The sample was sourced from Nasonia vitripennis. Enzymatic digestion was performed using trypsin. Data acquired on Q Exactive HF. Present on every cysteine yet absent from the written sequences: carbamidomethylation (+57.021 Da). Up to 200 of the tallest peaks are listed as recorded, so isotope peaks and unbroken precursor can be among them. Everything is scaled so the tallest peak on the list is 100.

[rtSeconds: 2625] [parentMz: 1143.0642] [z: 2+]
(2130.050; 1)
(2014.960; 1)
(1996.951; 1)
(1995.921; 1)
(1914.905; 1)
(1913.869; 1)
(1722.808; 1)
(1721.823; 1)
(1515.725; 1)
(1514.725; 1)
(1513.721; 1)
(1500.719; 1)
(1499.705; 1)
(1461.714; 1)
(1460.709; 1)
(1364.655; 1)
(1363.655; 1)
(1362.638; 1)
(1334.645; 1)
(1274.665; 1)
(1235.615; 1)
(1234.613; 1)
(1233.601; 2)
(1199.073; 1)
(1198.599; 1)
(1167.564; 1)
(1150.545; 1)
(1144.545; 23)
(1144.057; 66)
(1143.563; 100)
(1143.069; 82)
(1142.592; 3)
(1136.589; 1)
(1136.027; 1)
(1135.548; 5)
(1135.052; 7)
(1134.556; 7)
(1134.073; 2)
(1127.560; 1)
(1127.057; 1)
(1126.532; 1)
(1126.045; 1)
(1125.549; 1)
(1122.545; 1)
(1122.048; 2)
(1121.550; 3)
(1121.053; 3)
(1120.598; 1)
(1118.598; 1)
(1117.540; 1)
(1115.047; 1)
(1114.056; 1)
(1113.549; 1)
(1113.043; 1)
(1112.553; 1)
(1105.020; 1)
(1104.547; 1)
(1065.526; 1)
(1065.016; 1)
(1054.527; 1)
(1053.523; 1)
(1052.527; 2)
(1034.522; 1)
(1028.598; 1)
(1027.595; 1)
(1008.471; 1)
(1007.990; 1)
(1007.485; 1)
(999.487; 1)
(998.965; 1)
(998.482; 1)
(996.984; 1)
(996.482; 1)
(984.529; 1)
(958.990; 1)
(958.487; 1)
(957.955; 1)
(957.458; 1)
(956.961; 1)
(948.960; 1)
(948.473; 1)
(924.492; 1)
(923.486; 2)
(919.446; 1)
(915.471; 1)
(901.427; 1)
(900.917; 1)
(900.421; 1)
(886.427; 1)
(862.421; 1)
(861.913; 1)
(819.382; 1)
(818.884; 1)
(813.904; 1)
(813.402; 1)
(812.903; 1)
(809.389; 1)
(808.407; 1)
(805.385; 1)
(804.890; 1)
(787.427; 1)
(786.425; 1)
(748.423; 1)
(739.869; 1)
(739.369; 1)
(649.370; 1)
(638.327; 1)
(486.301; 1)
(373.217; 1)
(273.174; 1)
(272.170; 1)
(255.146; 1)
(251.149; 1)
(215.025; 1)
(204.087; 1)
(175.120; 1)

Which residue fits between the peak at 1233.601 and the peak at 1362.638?
The difference is 129.037, which corresponds to glutamate (E), residue mass 129.043.

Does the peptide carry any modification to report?
Negative.

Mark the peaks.
y1	175.120
y2	272.170
y3	373.217
y4	486.301
y5	649.370
y6	786.425
y7	923.486
y8	1052.527
y9	1167.564
y12^2	739.369
y13^2	812.903
y15^2	919.446
b7	808.407
b11	1233.601
b12	1362.638
b13	1499.705
b14^2	818.884
b15^2	900.421
b16^2	956.961
b17^2	1007.485
y2-NH3	255.146
y8-H2O	1034.522
y9-NH3	1150.545
y12-NH3	1460.709
y14-NH3	1721.823
y17-NH3^2	996.482
b17-H2O	1995.921
b17-NH3	1996.951
b17-H2O^2	998.482
b17-NH3^2	998.965
a12	1334.645
precursor-H2O^2	1134.073
precursor-NH3^2	1134.556
precursor^2	1143.069
y2 iso1	273.174
y12^2 iso1	739.869
y6 iso1	787.427
y13^2 iso1	813.402
y13^2 iso2	813.904
b15^2 iso1	900.917
y7 iso1	924.492
b16^2 iso1	957.458
b16^2 iso2	957.955
y17-NH3^2 iso1	996.984
b17^2 iso1	1007.990
y8 iso1	1053.523
y8 iso2	1054.527
precursor-NH3^2 iso1	1135.052
precursor-NH3^2 iso2	1135.548
precursor^2 iso1	1143.563
precursor^2 iso2	1144.057
b11 iso1	1234.613
b11 iso2	1235.615
y12-NH3 iso1	1461.714
b13 iso1	1500.719

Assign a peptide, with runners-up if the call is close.
YLNGVNFPGRDEHHYITPR, secure

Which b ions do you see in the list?
b7, b11, b12, b13, b14, b15, b16 and b17.